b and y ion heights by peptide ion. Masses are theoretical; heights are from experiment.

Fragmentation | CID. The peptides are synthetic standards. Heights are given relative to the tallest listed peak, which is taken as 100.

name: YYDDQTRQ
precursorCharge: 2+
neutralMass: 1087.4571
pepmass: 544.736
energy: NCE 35
mz_array: [762.338, 327.134, 942.395, 404.225, 647.311, 442.161, 532.284, 303.178, 463.204, 925.401, 557.188, 685.246, 471.701, 786.294]
intensity_array: [100, 27, 24, 17, 17, 12, 11, 8, 7, 7, 6, 6, 4, 4]
annotation: ["y6", "b2", "b7", "y3", "y5", "b3", "y4", "y2", "y7 2+", "y7", "b4", "b5", "b7 2+", "b6"]

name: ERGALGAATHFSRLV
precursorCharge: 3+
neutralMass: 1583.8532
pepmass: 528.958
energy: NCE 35
mz_array: [621.372, 474.303, 379.719, 827.437, 758.431, 726.389, 482.752, 655.352, 430.243, 556.286, 414.210, 465.761, 650.362, 859.478, 501.280, 584.315, 677.852, 387.271, 734.394, 586.333, 286.151, 328.180, 363.698, 599.802, 728.413, 930.516, 343.172]
intensity_array: [100, 52, 45, 33, 32, 31, 30, 16, 13, 12, 11, 10, 9, 8, 7, 6, 5, 4, 4, 3, 2, 2, 2, 2, 2, 2, 1]
annotation: ["y5", "y4", "y6 2+", "b9", "y6", "b8", "b10 2+", "b7", "y7 2+", "b11 2+", "b4", "y8 2+", "y13 2+", "y7", "y9 2+", "b6", "b13 2+", "y3", "b14 2+", "y11 2+", "b2", "b7 2+", "b8 2+", "b12 2+", "y14 2+", "y8", "b3"]

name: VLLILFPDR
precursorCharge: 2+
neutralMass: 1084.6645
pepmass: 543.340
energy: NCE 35
mz_array: [534.267, 552.412, 439.328, 647.351, 387.199, 699.480, 326.244, 760.435, 873.519, 213.160, 437.263, 175.119, 911.560]
intensity_array: [100, 35, 29, 17, 13, 11, 10, 6, 5, 3, 3, 1, 1]
annotation: ["y4", "b5", "b4", "y5", "y3", "b6", "b3", "y6", "y7", "b2", "y7 2+", "y1", "b8"]

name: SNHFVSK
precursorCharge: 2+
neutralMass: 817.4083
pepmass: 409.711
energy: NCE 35
mz_array: [617.341, 309.174, 480.282, 585.278, 366.195, 234.145, 672.310, 202.082, 486.210, 339.141, 333.213, 147.113, 336.659, 731.383]
intensity_array: [100, 84, 59, 49, 39, 36, 35, 31, 22, 21, 18, 16, 3, 1]
annotation: ["y5", "y5 2+", "y4", "b5", "y6 2+", "y2", "b6", "b2", "b4", "b3", "y3", "y1", "b6 2+", "y6"]

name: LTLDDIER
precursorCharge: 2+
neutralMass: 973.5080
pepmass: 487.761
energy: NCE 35
mz_array: [760.384, 647.299, 215.139, 861.431, 380.695, 532.273, 443.250, 304.162, 417.246, 431.219, 175.119, 558.277, 671.361, 800.404]
intensity_array: [100, 30, 26, 10, 9, 8, 5, 4, 4, 3, 2, 2, 1, 1]
annotation: ["y6", "y5", "b2", "y7", "y6 2+", "y4", "b4", "y2", "y3", "y7 2+", "y1", "b5", "b6", "b7"]

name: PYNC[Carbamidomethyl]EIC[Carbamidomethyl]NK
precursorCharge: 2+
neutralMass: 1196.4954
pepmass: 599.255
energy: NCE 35
mz_array: [937.354, 421.186, 823.344, 534.270, 261.156, 1100.450, 664.240, 777.324, 375.166, 663.313, 535.197, 550.729, 1051.397]
intensity_array: [100, 28, 27, 24, 22, 19, 18, 17, 15, 14, 11, 10, 4]
annotation: ["b7", "y3", "y6", "y4", "y2", "y8", "b5", "b6", "b3", "y5", "b4", "y8 2+", "b8"]

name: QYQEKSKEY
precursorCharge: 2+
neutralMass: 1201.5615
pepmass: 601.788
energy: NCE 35
mz_array: [511.251, 439.219, 446.730, 526.251, 654.346, 892.452, 911.447, 677.325, 783.388]
intensity_array: [100, 20, 20, 20, 20, 20, 20, 10, 10]
annotation: ["b8 2+", "y3", "b7 2+", "y4", "y5", "b7", "y7", "b5", "y6"]

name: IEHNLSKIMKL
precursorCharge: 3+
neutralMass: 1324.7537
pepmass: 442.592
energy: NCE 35
mz_array: [542.321, 607.320, 597.837, 243.134, 533.789, 504.321, 391.237, 411.727, 260.197, 416.770, 473.791, 380.193, 694.352, 347.680, 360.228, 132.102, 252.664, 494.236, 632.416, 468.269, 719.448, 822.447, 832.532, 935.531, 946.575, 1066.571, 316.712]
intensity_array: [100, 96, 59, 18, 15, 10, 9, 7, 6, 6, 6, 5, 5, 4, 4, 3, 3, 3, 3, 2, 2, 2, 2, 2, 2, 2, 1]
annotation: ["y9 2+", "b5", "b10 2+", "b2", "b9 2+", "y4", "y3", "b7 2+", "y2", "y7 2+", "y8 2+", "b3", "b6", "b6 2+", "y6 2+", "y1", "y4 2+", "b4", "y5", "b8 2+", "y6", "b7", "y7", "b8", "y8", "b9", "y5 2+"]

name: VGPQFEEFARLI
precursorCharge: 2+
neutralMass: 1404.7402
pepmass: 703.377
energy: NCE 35
mz_array: [625.332, 581.288, 637.830, 877.478, 1024.546, 401.287, 748.435, 619.393, 472.324, 653.843, 658.320, 1005.468, 1161.569, 529.277, 787.362, 934.430, 382.208, 245.186, 1152.605, 512.777, 1249.658]
intensity_array: [100, 55, 46, 20, 20, 14, 14, 13, 10, 9, 9, 8, 7, 4, 4, 4, 3, 2, 2, 1, 1]
annotation: ["y10 2+", "b10 2+", "b11 2+", "y7", "y8", "y3", "y6", "y5", "y4", "y11 2+", "b6", "b9", "b10", "b5", "b7", "b8", "b4", "y2", "y9", "y8 2+", "y10"]

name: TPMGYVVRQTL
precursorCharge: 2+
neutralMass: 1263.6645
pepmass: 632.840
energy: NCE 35
mz_array: [567.292, 616.378, 517.309, 582.316, 935.531, 715.446, 878.509, 1066.571, 550.233, 904.471, 533.789, 748.370, 516.768, 387.170, 649.301, 1032.530, 233.150, 330.148, 468.269, 452.739, 199.108, 358.227, 361.208, 439.758, 1133.577, 308.692]
intensity_array: [100, 72, 68, 66, 62, 61, 29, 26, 24, 23, 18, 18, 17, 16, 14, 13, 8, 8, 6, 5, 4, 4, 4, 2, 2, 1]
annotation: ["b10 2+", "y5", "y4", "y10 2+", "y8", "y6", "y7", "y9", "b5", "b8", "y9 2+", "b7", "b9 2+", "b4", "b6", "b9", "y2", "b3", "y8 2+", "b8 2+", "b2", "y6 2+", "y3", "y7 2+", "b10", "y5 2+"]

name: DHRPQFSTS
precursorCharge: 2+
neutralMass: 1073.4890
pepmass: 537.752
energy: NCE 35
mz_array: [485.230, 480.238, 666.309, 409.194, 434.707, 506.247, 822.410, 391.191, 634.306, 781.374, 253.093, 294.130, 441.198, 868.406, 207.098, 253.627, 411.709, 317.656, 569.257, 969.454]
intensity_array: [100, 57, 56, 48, 43, 39, 39, 36, 34, 25, 21, 16, 16, 13, 8, 7, 7, 5, 3, 2]
annotation: ["b8 2+", "y8 2+", "y6", "b3", "b7 2+", "b4", "y7", "b6 2+", "b5", "b6", "b2", "y3", "y4", "b7", "y2", "b4 2+", "y7 2+", "b5 2+", "y5", "b8"]